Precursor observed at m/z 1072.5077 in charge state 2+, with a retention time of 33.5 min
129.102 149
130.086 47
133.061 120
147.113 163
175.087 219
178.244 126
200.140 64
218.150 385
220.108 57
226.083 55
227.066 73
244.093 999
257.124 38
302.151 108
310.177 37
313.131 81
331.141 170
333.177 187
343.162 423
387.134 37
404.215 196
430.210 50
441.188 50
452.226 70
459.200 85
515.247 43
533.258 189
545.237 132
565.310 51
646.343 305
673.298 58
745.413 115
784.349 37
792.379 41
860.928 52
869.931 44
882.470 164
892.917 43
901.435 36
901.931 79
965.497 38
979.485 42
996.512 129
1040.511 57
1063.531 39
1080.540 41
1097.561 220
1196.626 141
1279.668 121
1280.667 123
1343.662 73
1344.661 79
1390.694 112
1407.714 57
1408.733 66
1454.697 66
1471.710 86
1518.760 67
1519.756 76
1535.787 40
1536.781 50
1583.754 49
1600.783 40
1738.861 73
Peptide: DQVW(+15.99)QQM(+15.99)VTNHVLEADAK - 0.90
Molecular formula: C91H142N26O32S
Calculated mass: 2143.0004 Da
Precursor error: +0.2 ppm
Explained intensity: 76%
Bond coverage: 16 of 17
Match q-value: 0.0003
Peak identities:
m/z 129.10: y1-H2O
m/z 130.09: y1-NH3
m/z 147.11: y1
m/z 200.14: y2-H2O
m/z 218.15: y2
m/z 226.08: b2-H2O
m/z 227.07: b2-NH3
m/z 244.09: b2
m/z 257.12: int QQ
m/z 302.15: int VW(+15.99)
m/z 331.14: int W(+15.99)Q
m/z 333.18: y3
m/z 343.16: b3
m/z 404.22: y4
m/z 430.21: int QVW(+15.99)
m/z 452.23: int VTNH
m/z 459.20: int W(+15.99)QQ
m/z 515.25: y5-H2O
m/z 533.26: y5
m/z 545.24: b4
m/z 646.34: y6
m/z 673.30: b5
m/z 745.41: y7
m/z 882.47: y8
m/z 892.92: y15-NH3 2+
m/z 901.44: y15 2+
m/z 979.49: y9-NH3
m/z 996.51: y9
m/z 1040.51: prec-CH4SO 2+
m/z 1080.54: y10-NH3
m/z 1097.56: y10
m/z 1196.63: y11
m/z 1279.67: y12-CH4SO
m/z 1280.67: y12-CH4SO isotope
m/z 1343.66: y12
m/z 1344.66: y12 isotope
m/z 1454.70: y13-NH3
m/z 1535.79: y14-CH4SO
m/z 1536.78: y14-CH4SO isotope

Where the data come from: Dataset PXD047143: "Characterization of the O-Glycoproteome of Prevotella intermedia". Biological source: Prevotella intermedia ATCC 25611 = DSM 20706. Experimental condition: strain: ATCC 25611. Enzyme used for proteolysis: trypsin. The instrument was Orbitrap Fusion Lumos.